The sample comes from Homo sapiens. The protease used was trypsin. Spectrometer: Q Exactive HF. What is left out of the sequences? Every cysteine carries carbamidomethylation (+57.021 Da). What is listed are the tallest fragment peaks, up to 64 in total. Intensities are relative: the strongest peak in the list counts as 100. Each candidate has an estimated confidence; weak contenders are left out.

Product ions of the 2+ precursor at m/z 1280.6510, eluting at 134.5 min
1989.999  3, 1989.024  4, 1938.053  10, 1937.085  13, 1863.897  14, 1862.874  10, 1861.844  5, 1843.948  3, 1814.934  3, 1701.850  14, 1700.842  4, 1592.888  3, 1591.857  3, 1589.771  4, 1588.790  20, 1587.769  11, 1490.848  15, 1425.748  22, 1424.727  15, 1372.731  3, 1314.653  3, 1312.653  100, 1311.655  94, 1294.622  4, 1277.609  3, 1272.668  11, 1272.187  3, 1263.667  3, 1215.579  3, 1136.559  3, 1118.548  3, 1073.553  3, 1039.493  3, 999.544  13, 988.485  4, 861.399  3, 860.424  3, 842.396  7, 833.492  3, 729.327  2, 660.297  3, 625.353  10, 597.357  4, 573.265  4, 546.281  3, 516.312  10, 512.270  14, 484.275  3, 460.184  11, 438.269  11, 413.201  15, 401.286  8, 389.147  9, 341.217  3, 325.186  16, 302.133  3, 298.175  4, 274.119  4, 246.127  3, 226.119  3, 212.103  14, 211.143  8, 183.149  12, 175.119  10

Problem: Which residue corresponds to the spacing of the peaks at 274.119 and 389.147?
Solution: The observed gap, 115.028, agrees with the residue mass of aspartate (D), 115.027.

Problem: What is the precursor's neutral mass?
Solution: Subtract 1.00728 from the m/z and multiply the result by 2: 2559.287 Da.

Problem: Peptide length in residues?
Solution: 22 residues long.

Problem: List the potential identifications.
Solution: CLDAISSLLYLPPEQQTDDLLR
Confidence: high

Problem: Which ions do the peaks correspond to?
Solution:
175.119	y1
246.127	a2
274.119	b2
389.147	b3
401.286	y3
460.184	b4
516.312	y4
573.265	b5
660.297	b6
729.327	b7-H2O
842.396	b8-H2O
860.424	b8
988.485	y8
1118.548	b10-H2O
1136.559	b10
1294.622	y11-NH3
1311.655	y11
1312.653	y11 M+1
1424.727	y12
1425.748	b13-H2O
1587.769	y13
1700.842	b15

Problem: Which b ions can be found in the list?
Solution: b2, b3, b4, b5, b6, b8, b10 and b15.

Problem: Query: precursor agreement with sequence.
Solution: The mass error is -0.6 ppm, as the calculated m/z is 1280.6518.

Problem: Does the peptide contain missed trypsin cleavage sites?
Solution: No missed cleavages.

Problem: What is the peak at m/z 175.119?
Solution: Ion y1 is the peak at m/z 175.119: the last residue (R), charge 1+.